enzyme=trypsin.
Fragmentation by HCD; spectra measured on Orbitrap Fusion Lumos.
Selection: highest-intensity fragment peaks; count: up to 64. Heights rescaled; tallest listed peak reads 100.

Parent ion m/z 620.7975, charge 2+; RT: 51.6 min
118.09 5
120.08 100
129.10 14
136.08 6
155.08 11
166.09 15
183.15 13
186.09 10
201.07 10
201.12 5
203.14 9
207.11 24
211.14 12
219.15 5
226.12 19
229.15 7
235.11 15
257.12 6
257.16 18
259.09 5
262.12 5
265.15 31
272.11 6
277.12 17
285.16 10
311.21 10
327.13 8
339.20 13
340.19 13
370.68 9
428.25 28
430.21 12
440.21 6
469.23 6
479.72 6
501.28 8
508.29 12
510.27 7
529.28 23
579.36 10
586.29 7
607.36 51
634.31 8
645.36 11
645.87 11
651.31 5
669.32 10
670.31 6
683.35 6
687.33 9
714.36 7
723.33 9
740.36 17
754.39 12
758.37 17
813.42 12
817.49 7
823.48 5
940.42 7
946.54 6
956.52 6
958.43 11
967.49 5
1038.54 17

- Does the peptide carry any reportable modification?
  No, nothing to report.

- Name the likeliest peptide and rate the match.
  1) QQSLETAMSFV, very strong, 99%

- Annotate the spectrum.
  y1	118.09
imm F	120.08
b2	257.12
y2	265.15
b3-17	327.13
b4-17	440.21
b6-18	669.32
b6	687.33
b7-18	740.36
b7	758.37
b9-18	958.43

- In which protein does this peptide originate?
  Collagen alpha-3(VI) chain (COL6A3, P12111), residues 2484 to 2494.

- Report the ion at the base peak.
  The identity of the m/z 120.08 peak is imm F: the immonium ion of phenylalanine.

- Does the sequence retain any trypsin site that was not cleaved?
  Missed cleavages: none.

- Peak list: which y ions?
  y1 and y2.